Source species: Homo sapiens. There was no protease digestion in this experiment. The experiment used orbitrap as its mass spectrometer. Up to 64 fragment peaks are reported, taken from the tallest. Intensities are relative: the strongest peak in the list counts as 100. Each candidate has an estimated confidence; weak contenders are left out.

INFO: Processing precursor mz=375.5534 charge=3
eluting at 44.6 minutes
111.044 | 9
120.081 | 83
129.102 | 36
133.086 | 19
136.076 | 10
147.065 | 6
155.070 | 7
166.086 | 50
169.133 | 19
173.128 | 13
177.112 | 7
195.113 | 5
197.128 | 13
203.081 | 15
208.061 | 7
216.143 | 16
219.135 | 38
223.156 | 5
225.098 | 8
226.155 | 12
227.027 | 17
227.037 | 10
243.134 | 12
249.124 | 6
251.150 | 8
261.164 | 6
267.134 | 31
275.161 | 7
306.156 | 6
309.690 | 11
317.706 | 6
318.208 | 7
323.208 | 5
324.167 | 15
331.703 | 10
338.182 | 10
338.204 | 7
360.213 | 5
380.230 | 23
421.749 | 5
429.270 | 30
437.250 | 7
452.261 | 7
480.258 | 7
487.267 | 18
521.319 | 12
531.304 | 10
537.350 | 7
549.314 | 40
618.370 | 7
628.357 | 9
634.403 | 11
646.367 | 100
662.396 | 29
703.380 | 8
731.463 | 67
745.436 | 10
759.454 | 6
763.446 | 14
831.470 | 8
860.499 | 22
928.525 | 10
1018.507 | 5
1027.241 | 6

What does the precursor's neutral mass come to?
Multiplying (m/z − 1.00728) by 3 gives a neutral mass of 1123.638 Da.

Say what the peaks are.
646.367 → int(PPKVSH)
120.081 → imm F
166.086 → y1
549.314 → int(PKVSH)
267.134 → y2
662.396 → int(PKVSHI)
169.133 → a2
324.167 → int(VSH)
197.128 → b2
745.436 → b7
338.182 → int(SHI)
928.525 → y8
831.470 → y7
703.380 → y6
452.261 → int(KVSH)
437.250 → int(VSHI)
249.124 → y2-H2O
306.156 → int(VSH-H2O)
323.208 → int(PPK)

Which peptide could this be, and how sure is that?
VPPKVSHITF
Est. probability: 99%
Not ruled out: none close

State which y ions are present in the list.
y1, y2, y6, y7 and y8.

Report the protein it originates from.
Disintegrin and metalloproteinase domain-containing protein 10 (ADAM10, O14672), residues 372 to 381.